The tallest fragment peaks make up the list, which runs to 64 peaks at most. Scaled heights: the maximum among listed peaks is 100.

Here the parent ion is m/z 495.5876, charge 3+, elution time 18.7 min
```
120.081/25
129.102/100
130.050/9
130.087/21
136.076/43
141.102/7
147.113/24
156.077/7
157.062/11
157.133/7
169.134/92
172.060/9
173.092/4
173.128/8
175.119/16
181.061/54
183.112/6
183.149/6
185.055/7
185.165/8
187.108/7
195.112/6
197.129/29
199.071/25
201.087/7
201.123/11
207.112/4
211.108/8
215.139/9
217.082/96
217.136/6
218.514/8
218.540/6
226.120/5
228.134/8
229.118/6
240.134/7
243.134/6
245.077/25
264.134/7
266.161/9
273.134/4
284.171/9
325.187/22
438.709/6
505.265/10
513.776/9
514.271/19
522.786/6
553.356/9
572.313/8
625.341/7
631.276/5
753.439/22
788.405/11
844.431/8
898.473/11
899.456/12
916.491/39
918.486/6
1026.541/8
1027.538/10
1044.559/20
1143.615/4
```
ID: DEPVQYAERIHK - confident
Theoretical neutral mass: 1483.7419 Da
Mass error: -0.7 ppm
Cleavages seen: 8 of 11
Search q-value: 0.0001
Stretches of unproven order: D1-E2, A7-E8, R9-I10
Peak assignments: y1-H2O 129.102, y1-NH3 130.087, immonium Y 136.076, y1 147.113, a2 217.082, b2 245.077, y2-H2O 266.161, y2 284.171, int. PVQ 325.187, y8-H2O++ 513.776, y8-NH3++ 514.271, y8++ 522.786, y4 553.356, y9++ 572.313, y6 753.439, y7-H2O 898.473, y7-NH3 899.456, y7 916.491, y8-H2O 1026.541, y8-NH3 1027.538, y8 1044.559, y9 1143.615

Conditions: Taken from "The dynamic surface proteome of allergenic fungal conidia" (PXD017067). Digested with trypsin. The experiment used Q Exactive as its mass spectrometer.